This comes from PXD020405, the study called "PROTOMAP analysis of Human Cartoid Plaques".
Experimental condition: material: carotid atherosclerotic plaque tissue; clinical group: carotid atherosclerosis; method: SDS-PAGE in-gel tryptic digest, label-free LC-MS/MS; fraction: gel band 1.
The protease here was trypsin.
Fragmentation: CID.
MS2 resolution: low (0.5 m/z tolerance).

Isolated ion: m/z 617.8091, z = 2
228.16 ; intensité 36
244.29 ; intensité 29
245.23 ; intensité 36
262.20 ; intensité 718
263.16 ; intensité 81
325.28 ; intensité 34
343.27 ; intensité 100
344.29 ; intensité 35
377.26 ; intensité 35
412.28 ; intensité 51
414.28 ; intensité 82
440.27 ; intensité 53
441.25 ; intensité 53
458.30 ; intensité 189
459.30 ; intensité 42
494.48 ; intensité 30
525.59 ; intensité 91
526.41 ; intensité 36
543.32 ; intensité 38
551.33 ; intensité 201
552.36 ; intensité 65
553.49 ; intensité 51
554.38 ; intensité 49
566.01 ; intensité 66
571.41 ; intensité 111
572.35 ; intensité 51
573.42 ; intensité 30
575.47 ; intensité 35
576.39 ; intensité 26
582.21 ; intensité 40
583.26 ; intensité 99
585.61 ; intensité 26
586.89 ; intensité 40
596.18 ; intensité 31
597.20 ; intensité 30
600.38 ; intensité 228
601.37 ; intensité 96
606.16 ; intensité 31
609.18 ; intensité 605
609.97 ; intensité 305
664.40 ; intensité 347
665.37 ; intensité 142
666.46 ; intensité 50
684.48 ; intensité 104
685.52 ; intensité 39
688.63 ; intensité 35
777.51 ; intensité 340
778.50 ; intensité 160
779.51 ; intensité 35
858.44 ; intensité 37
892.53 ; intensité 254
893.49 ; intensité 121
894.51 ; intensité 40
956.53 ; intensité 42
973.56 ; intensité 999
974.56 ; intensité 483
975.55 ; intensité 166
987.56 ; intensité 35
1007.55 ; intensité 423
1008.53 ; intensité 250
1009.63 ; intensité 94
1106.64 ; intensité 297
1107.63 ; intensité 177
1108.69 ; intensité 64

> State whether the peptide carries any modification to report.
Yes. To report: propionamide on C7.

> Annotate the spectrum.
[(262.20, "y2 +SR"), (377.26, "y3 +D"), (551.33, "y4 +C(+71.04)"), (664.40, "y5 +I"), (777.51, "y6 +I"), (892.53, "y7 +D"), (1007.55, "y8 +D"), (1106.64, "y9 +V"), (228.16, "b2 +KV"), (343.27, "b3 +D"), (458.30, "b4 +D"), (571.41, "b5 +I"), (684.48, "b6 +I"), (858.44, "b7 +C(+71.04)"), (973.56, "b8 +D"), (244.29, "y2-H2O"), (245.23, "y2-NH3"), (325.28, "b3-H2O"), (440.27, "b4-H2O"), (956.53, "b8-NH3"), (609.18, "prec-H2O 2+"), (459.30, "b4 iso1"), (552.36, "y4 iso1"), (572.35, "b5 iso1"), (665.37, "y5 iso1"), (685.52, "b6 iso1"), (778.50, "y6 iso1"), (893.49, "y7 iso1"), (974.56, "b8 iso1"), (1008.53, "y8 iso1"), (1107.63, "y9 iso1")]

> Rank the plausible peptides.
{"KVDDIIC(+71.04)DSR": "strong, 90%"}

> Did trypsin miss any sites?
The enzyme failed to cut after K1, giving a count of 1.